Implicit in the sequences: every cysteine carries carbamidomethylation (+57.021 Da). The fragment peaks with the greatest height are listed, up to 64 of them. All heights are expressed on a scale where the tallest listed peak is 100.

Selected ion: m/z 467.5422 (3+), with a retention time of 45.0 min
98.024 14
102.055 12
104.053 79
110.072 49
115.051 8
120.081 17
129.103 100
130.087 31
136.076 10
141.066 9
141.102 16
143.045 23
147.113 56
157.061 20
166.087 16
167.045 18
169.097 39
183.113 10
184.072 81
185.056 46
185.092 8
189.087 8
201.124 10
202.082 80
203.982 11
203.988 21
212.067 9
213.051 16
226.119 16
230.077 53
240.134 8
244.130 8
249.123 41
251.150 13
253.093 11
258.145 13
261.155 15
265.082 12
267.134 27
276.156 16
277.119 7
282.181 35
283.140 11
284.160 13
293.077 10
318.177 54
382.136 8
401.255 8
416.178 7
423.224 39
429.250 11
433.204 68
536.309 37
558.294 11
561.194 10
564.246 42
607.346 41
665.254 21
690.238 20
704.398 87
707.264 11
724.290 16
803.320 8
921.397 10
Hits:
1. NDLHDELMDGNK [secure]
PTMs: none; Calculated mass: 1399.6038 Da; Intensity explained: 44%; Bonds covered: 8 of 11; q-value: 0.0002; Measured neutral mass: 1399.605 Da; Residues the ladder does not order: N1-D2, L3-H4, D5-E6
Peak identities: imm. E 102.055; imm. M 104.053; imm. H 110.072; y1-H2O 129.103; y1-NH3 130.087; y1 147.113; a2 202.082; b2-H2O 212.067; b2-NH3 213.051; b2 230.077; y2-NH3 244.130; y2 261.155; y3 318.177; internal HDE 382.136; y4-NH3 416.178; y4 433.204; y5 564.246; b6-NH3 707.264; b6 724.290; y8 921.397

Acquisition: Proteolysis: trypsin. MS/MS acquired on Q Exactive.